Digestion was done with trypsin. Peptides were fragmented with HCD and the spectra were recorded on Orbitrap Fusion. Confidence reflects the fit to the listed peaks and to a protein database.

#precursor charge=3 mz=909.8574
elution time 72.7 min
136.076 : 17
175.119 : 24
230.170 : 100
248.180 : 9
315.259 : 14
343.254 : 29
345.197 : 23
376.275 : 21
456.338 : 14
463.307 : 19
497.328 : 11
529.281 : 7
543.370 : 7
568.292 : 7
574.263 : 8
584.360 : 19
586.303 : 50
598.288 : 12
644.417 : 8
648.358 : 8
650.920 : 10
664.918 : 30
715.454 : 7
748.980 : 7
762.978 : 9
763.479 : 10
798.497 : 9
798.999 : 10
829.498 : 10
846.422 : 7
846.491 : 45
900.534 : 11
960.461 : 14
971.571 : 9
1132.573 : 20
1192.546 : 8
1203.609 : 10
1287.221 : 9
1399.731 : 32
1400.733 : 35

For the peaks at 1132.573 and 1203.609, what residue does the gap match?
Gap of 71.036 observed, consistent with residue mass 71.037 for alanine (A).

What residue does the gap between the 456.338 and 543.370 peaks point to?
The gap comes to 87.032. The residue that fits is serine (S), residue mass 87.032.

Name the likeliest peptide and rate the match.
(+229.16)-LISTANAAK(+229.16)PVAPYNQAVVADR 0.99

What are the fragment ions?
175.119 (y1+), 1132.573 (y10+), 1203.609 (y11+), 1399.731 (y13+), 343.254 (b1+), 456.338 (b2+), 543.370 (b3+), 644.417 (b4+), 715.454 (b5+), 829.498 (b6+), 900.534 (b7+), 971.571 (b8+), 664.918 (b9++), 762.978 (b11++), 798.497 (b12++), 315.259 (a1+), 574.263 (PYNQA internal), 136.076 (imm(Y)), 230.170 (whole tag), 763.479 (b11++ 13C), 798.999 (b12++ 13C), 1400.733 (y13+ 13C)